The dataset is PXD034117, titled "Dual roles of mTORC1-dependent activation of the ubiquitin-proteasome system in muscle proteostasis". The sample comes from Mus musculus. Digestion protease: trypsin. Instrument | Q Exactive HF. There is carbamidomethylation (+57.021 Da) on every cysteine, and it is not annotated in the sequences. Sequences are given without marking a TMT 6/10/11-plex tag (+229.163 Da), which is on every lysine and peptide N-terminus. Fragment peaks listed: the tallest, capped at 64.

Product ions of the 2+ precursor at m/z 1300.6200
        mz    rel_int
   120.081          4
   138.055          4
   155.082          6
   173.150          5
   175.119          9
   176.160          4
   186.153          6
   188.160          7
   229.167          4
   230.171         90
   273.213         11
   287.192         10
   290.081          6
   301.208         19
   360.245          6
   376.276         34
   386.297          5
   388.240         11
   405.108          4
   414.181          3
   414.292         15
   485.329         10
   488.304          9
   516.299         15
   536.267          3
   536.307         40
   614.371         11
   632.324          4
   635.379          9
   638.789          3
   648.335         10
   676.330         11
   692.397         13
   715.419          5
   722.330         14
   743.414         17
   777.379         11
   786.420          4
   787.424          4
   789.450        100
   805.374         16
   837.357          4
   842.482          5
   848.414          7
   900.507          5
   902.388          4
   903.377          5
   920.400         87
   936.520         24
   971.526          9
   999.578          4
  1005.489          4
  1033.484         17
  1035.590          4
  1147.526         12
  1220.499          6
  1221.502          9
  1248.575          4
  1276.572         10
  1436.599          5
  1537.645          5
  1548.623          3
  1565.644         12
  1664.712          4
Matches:
1. GTQCEDINECEVFPGVCK [99%]
Mods: only the fixed ones
Formula: C103[13C]8H176N26[15N]2O37S3
Error: +5.1 ppm
Explained intensity: 74%
Bond coverage: 17 of 17
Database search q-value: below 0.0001
From protein: Fibrillin-1 (Fbn1, Q61554)
Position in protein: 907-924
Organism: Mus musculus
Measured neutral mass: 2599.225 Da
Peak annotations:
789.450 y5+
230.171 intact tag
920.400 b6+
536.307 y2+
376.276 y1+
936.520 y6+
1033.484 b7+
805.374 b5+
516.299 b3+
692.397 y4+
1147.526 b8+
1565.644 b11+
676.330 b4+
388.240 b2+
777.379 a5+
1276.572 b9+
648.335 a4+
287.192 b1+
635.379 y3+
488.304 a3+
360.245 a2+
155.082 PG internal
290.081 CE internal
1436.599 b10+
1537.645 a11+
903.377 b6-NH3+
1035.590 y7+
120.081 imm(F)
405.108 CED internal
1664.712 b12+
1005.489 a7+
1248.575 a9+
902.388 b6-H2O+
414.181 PGVC internal
1548.623 b11-NH3+